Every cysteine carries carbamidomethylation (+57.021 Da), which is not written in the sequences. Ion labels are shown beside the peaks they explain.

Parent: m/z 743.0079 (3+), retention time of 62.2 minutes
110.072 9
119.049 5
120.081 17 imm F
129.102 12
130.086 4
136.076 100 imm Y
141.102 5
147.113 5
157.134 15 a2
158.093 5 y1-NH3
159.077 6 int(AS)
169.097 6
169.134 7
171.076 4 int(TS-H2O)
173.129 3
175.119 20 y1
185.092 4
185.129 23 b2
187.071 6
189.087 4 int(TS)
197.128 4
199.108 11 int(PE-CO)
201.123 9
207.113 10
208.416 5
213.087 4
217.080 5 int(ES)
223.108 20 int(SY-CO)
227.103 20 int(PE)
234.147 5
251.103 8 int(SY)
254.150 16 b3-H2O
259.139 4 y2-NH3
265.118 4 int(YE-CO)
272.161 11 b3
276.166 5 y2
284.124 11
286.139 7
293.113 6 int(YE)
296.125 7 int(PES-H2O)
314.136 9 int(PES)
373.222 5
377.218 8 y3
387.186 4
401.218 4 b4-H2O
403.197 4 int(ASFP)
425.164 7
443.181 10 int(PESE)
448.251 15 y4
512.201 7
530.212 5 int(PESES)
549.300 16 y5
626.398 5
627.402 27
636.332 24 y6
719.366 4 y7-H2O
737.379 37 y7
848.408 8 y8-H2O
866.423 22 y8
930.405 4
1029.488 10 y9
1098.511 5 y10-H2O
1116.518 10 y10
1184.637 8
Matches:
1. IASFPESESYSYETSTATTR (99%)
Modified residues: none | Calculated monoisotopic mass: 2225.9964 Da | Precursor error: +2.4 ppm | Matched intensity: 73% | Protein: Microtubule associated protein 1B (MAP1B, A0ABI7Y8G7) | Measured neutral mass: 2226.002 Da | Stretches of unproven order: I1-A2, F4-Y10

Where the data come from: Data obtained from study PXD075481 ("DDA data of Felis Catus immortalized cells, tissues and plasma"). In terms of species, the sample is from Felis catus. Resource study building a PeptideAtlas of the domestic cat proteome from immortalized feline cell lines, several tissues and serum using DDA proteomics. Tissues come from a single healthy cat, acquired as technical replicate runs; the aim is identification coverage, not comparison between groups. Experimental condition: material: brain tissue; health: healthy. Digestion: trypsin. For these measurements the instrument was Q Exactive HF and fragmentation was done by HCD.